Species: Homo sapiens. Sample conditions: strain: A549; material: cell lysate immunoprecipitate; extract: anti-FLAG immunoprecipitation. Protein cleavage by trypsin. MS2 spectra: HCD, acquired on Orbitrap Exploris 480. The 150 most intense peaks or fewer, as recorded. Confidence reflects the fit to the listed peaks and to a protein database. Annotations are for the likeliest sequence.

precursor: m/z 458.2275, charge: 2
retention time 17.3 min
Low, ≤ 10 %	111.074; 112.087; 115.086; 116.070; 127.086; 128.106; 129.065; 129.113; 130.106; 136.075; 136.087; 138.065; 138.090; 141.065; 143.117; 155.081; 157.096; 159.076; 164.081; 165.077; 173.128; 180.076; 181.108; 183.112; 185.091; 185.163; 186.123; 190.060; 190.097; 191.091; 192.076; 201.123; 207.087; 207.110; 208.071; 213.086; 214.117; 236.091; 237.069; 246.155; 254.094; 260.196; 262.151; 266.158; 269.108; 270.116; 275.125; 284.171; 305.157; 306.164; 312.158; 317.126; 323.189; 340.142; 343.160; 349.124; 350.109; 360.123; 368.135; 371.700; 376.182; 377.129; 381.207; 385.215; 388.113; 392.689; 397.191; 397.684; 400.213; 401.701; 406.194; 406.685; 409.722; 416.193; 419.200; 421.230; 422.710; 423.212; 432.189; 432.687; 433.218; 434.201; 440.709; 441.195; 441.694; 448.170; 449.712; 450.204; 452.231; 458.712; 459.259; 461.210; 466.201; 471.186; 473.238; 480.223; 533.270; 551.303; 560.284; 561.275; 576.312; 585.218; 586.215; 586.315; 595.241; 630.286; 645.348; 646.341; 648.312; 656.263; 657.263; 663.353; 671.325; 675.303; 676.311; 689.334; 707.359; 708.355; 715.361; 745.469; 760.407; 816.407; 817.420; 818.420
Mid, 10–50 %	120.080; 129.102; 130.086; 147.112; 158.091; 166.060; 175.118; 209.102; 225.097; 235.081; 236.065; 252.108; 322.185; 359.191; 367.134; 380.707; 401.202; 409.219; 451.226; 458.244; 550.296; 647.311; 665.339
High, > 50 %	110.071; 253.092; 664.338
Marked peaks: 147.112 is y1; 260.196 is y2; 576.312 is y5; 707.359 is y6; 422.710 is y7^2+; 209.102 is b2; 340.142 is b3; 471.186 is b4; 236.091 is b4^2+; 585.218 is b5; 656.263 is b6; 129.102 is y1-H2O; 130.086 is y1-NH3; 191.091 is b2-H2O; 181.108 is a2; 449.712 is precursor-NH3^2+; 110.071 is imm. H; 111.074 is imm. H isotope; 130.106 is y1-H2O isotope; 423.212 is y7^2+ isotope; 657.263 is b6 isotope; 708.355 is y6 isotope
Possible peptides:
* AHMMNAIK | 99%
Mods: none | Theoretical neutral mass: 914.4466 Da | Mass error: -6.7 ppm | Share of listed intensity explained: 19% | Cleavages seen: 7 of 7 | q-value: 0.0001 | Protein match: Probable rRNA-processing protein EBP2 (EBNA1BP2, Q99848) | Protein positions: 193-200 | Precursor neutral mass: 914.440 Da